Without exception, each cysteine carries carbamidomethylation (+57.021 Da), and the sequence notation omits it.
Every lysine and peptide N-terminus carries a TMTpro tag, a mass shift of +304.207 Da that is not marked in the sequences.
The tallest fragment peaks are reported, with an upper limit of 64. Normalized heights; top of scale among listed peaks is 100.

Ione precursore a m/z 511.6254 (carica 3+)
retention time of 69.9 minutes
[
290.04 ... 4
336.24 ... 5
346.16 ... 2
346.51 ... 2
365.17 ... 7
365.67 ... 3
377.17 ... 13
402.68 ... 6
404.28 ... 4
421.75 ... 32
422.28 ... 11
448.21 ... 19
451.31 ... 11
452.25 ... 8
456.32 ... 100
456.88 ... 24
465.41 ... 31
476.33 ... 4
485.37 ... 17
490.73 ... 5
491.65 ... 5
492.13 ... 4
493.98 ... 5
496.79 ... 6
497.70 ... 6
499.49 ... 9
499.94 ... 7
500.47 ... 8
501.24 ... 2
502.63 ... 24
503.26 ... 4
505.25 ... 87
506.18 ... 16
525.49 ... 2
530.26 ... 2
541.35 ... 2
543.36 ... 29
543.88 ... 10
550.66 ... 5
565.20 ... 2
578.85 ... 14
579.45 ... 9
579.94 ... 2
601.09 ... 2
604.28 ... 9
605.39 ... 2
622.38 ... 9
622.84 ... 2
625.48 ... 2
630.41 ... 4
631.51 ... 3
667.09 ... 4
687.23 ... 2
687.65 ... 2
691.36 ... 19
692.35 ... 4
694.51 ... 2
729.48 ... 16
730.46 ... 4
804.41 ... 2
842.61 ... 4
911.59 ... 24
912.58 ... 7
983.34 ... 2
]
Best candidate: VPEVISVGASDR - 0.99
Modifications: only the fixed ones
Share of listed intensity explained: 66%
Bonds covered: 9 of 11
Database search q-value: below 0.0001
Neutral mass: 1531.854 Da
Order not shown by the fragments: P2-E3, D11-R12
Fragment matches:
b6-H2O^2+	456.32
y5	505.25
b5^2+	421.75
b6^2+	465.41
b8^2+	543.36
b6-H2O	911.59
y7	691.36
y4	448.21
b4	729.48
y5 iso1	506.18
b9^2+	578.85
y3	377.17
b10^2+	622.38
y6	604.28
b6-H2O iso1	912.58
y8^2+	402.68
y7 iso1	692.35
b3	630.41
b1	404.28
b4 iso1	730.46
b5	842.61
y8	804.41
y7^2+	346.16
y6 iso1	605.39

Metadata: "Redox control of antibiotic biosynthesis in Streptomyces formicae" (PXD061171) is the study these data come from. The sample originates from Streptomyces formicae. Conditions of this sample: material: whole-cell biomass; medium: SFM agar; time: 5 days growth. Peptides were generated by digestion with trypsin. Fragmentation by CID; spectra measured on Orbitrap Eclipse. MS2 resolution: low (0.5 m/z tolerance).